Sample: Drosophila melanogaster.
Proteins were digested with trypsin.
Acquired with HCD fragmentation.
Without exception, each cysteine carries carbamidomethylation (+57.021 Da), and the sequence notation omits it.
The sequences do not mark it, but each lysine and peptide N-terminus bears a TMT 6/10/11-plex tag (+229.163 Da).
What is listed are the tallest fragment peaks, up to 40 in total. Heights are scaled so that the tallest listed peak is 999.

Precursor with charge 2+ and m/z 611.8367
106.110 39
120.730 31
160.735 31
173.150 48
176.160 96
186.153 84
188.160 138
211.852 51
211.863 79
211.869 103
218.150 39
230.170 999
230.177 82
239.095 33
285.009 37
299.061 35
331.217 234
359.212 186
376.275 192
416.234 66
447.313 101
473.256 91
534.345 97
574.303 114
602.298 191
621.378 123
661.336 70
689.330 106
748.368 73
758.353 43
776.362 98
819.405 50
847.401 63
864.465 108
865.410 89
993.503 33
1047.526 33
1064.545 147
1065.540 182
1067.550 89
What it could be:
1. EGGESSAK	high, 99%
Modified residues: only the fixed ones
Calculated mass: 1221.6607 Da
Share of listed intensity explained: 67%
Assigned peaks:
106.110 39 ?
120.730 31 ?
160.735 31 ?
173.150 48 ?
176.160 96 ?
186.153 84 ?
188.160 138 ?
211.852 51 ?
211.863 79 ?
211.869 103 ?
218.150 39 ?
230.170 999 tag ion
230.177 82 ?
239.095 33 ?
285.009 37 ?
299.061 35 ?
331.217 234 a1
359.212 186 b1
376.275 192 y1
416.234 66 b2
447.313 101 y2
473.256 91 b3
534.345 97 y3
574.303 114 a4
602.298 191 b4
621.378 123 y4
661.336 70 a5
689.330 106 b5
748.368 73 a6
758.353 43 b6-H2O
776.362 98 b6
819.405 50 a7
847.401 63 b7
864.465 108 y7
865.410 89 ?
993.503 33 ?
1047.526 33 ?
1064.545 147 ?
1065.540 182 ?
1067.550 89 ?